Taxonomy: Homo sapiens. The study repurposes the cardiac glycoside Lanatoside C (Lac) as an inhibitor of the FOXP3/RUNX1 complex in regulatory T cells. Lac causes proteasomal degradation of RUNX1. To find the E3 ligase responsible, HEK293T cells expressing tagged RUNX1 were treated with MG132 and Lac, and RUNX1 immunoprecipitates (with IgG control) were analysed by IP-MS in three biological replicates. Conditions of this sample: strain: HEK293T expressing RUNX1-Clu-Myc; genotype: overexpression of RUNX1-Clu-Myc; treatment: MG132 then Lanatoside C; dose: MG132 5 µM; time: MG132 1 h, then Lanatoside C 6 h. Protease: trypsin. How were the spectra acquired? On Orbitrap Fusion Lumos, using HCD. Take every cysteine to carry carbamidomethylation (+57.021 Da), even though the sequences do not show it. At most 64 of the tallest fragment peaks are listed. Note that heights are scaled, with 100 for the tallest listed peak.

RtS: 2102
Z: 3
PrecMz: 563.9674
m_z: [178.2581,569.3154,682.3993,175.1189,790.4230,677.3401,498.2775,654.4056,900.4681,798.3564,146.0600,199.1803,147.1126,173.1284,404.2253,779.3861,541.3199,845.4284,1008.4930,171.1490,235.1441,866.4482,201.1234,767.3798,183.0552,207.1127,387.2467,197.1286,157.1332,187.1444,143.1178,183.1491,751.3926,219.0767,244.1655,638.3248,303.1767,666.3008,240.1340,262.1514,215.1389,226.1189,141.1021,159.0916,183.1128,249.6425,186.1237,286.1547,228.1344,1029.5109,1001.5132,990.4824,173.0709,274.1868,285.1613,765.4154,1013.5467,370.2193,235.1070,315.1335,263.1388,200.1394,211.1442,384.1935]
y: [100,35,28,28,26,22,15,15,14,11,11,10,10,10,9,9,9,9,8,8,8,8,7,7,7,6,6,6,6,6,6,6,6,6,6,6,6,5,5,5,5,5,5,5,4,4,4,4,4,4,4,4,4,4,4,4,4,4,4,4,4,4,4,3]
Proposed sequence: RVNQAIW[Dioxidation]LLCTGAR (prob. 0.90)
Modifications: dioxidation on W7 | Calculated mass: 1688.8781 Da | Error: +1.4 ppm | Share of listed intensity explained: 39% | Protein: Small ribosomal subunit protein uS7 (RPS5, P46782) | Residues: 146-159 | Species: Homo sapiens | Measured neutral mass: 1688.880 Da
Annotation: W immonium at 159.09 | y1 at 175.12 | b4^2+ at 249.64 | b5^2+ at 285.16 | y3 at 303.18 | b3 at 370.22 | y4 at 404.23 | b4 at 498.28 | a5 at 541.32 | b5 at 569.32 | a6 at 654.41 | y6 at 677.34 | b6 at 682.40 | y7 at 790.42 | b7 at 900.47 | y8-H2O at 990.48 | y8 at 1008.49 | b8 at 1013.55